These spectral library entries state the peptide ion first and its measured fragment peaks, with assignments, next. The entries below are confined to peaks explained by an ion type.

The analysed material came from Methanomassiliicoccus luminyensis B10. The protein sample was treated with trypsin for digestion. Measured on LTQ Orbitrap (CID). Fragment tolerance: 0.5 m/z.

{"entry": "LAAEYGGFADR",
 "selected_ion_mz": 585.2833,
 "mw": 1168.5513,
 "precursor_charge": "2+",
 "peaks": [[175.07,2,"y1"],[185.10,7,"b2"],[256.22,7,"b3"],[290.28,8,"y2"],[357.21,6,"a4"],[361.33,15,"y3"],[367.24,5,"b4-18"],[385.31,19,"b4"],[386.20,1,"b4 isotope"],[393.23,3,"y7^2"],[493.44,32,"y9^2"],[508.36,10,"y4"],[509.28,1,"y4 isotope"],[530.25,4,"b5-18"],[531.26,1,"b5-18 isotope"],[548.22,25,"b5"],[549.28,4,"b5 isotope"],[565.29,27,"y5"],[566.46,5,"y5 isotope"],[576.28,14,"parent-18^2"],[605.22,8,"b6 or y6-17"],[622.37,100,"y6"],[623.43,19,"y6 isotope"],[785.43,100,"y7"],[786.51,24,"y7 isotope"],[791.31,3,"b8-18"],[792.47,1,"b8-18 isotope"],[809.24,10,"b8"],[810.24,2,"b8 isotope"],[880.28,9,"b9"],[881.42,1,"b9 isotope"],[914.45,27,"y8"],[915.51,7,"y8 isotope"],[985.45,54,"y9"],[986.48,14,"y9 isotope"],[995.39,8,"b10"],[996.50,1,"b10 isotope"],[1056.56,5,"y10"],[1057.58,1,"y10 isotope"]]}
P(correct): 0.99